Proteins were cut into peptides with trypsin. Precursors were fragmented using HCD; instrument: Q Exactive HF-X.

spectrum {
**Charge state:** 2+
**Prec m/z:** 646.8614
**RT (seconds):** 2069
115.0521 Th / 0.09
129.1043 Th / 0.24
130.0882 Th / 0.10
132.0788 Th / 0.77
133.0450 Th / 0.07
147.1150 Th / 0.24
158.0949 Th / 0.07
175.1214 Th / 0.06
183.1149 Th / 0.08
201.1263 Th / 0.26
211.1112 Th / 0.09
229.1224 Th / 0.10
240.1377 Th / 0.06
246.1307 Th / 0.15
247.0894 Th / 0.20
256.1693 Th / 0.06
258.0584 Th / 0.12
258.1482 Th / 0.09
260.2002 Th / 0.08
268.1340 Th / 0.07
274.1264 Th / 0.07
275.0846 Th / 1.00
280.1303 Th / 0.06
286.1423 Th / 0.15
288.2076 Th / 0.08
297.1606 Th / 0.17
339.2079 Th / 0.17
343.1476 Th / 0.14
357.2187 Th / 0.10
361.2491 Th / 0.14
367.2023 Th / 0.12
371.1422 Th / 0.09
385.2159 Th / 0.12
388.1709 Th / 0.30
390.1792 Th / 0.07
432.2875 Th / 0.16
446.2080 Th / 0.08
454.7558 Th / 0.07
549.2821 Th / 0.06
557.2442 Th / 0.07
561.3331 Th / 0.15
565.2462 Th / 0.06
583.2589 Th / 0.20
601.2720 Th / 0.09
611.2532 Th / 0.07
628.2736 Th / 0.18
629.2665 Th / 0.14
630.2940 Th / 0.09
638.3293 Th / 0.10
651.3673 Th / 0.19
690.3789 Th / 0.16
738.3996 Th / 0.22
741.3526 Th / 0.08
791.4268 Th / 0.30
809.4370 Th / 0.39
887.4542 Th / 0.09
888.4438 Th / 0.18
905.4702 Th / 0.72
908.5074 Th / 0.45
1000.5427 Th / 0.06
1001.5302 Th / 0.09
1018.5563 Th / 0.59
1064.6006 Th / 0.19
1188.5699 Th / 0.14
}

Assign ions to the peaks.
158.0949 y1-NH3; 175.1214 y1; 201.1263 a2; 211.1112 b2-H2O; 229.1224 b2; 256.1693 internal VGV; 258.1482 a3; 268.1340 b3-H2O; 286.1423 b3; 288.2076 y2; 357.2187 a4; 367.2023 b4-H2O; 385.2159 b4; 454.7558 y8^2; 651.3673 y5; 738.3996 y6; 791.4268 y7-H2O; 809.4370 y7; 908.5074 y8; 1064.6006 y10

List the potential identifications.
1) EVGVVASPHELR (0.99)